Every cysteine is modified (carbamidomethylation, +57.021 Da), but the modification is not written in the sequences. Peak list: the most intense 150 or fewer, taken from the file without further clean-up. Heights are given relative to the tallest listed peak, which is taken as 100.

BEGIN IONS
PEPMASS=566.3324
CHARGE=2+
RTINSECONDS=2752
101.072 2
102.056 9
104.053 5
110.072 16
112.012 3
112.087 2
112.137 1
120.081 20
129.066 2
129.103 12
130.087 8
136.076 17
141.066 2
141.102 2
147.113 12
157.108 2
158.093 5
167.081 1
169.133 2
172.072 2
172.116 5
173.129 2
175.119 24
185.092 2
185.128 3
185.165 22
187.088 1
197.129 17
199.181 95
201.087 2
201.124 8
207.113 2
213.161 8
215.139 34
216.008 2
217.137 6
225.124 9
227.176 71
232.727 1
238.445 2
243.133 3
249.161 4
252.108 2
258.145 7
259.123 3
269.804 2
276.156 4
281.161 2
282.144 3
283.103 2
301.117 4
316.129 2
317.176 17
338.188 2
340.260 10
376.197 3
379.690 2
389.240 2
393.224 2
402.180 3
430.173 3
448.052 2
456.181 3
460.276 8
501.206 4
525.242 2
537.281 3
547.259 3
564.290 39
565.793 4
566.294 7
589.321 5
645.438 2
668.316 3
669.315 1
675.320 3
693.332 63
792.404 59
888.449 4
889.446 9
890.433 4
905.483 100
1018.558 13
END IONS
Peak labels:
- y8, 905.483
- a2, 199.181
- b2, 227.176
- y6, 693.332
- y7, 792.404
- y5, 564.290
- y1, 175.119
- int LV-CO, 185.165
- imm F, 120.081
- b3, 340.260
- imm E, 102.056
- int LV, 213.161
- y1-NH3, 158.093
- int EGN, 301.117
- y5-NH3, 547.259
- y6-H2O, 675.320
- y3-NH3, 376.197
- imm R-NH3, 112.087
- int EGN-H2O, 283.103
- y3, 393.224
- int GN, 172.072
- y1-H2O, 157.108
Call: IILVEGNFAR (prob. 0.99)
PTMs: none
Error: +4.8 ppm
Share of listed intensity explained: 64%
Bond coverage: 6 of 9
Source protein: Uncharacterized protein (TPE_0884, S5ZTA8)
Location: 419-428
Observed mass: 1130.650 Da
Order not shown by the fragments: G6-N7, F8-A9

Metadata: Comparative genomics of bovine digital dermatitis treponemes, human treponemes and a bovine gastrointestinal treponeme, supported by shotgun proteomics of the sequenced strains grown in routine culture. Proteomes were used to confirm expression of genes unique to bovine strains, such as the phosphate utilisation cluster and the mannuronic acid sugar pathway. Recorded for this sample: organism: Treponema pedis; material: cell pellet. The proteins had been digested by trypsin. For these measurements the instrument was Q Exactive.